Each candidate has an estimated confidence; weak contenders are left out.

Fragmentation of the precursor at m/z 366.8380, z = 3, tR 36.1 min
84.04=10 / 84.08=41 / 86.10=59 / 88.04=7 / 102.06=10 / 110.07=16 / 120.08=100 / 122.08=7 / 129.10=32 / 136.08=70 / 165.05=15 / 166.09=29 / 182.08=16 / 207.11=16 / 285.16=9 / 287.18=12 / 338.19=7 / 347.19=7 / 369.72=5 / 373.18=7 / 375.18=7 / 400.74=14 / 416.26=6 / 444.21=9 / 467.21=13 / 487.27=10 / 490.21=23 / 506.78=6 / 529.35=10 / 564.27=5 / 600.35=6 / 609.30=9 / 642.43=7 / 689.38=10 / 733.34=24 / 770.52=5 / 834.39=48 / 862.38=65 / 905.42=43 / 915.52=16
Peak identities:
- 166.09: y1 +F
- 609.30: y5
- 375.18: b3 +RSM
- 490.21: b4 +D
- 733.34: b6 +SR
- 862.38: b7 +E
- 467.21: b8^2 +A
- 347.19: a3
- 834.39: a7
- 373.18: internal-SRE
- 84.04: immonium E-18
- 88.04: immonium D
- 102.06: immonium E
- 120.08: immonium F
Assignment: RSMDSREAF, probability 99%
Modified residues: none
Elemental formula: C44H71N15O16S
Theoretical neutral mass: 1097.4924 Da
Precursor error: -0.2 ppm
Source protein: Schlafen family member 11 (SLFN11, Q7Z7L1)
Residues whose order the peaks leave open: R1-M3, S5-R6

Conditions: Biological source: Homo sapiens. The sample: extract: MHC class I immunoprecipitated peptides. The analysis was done without digesting the sample with a protease. The instrument in this experiment was orbitrap.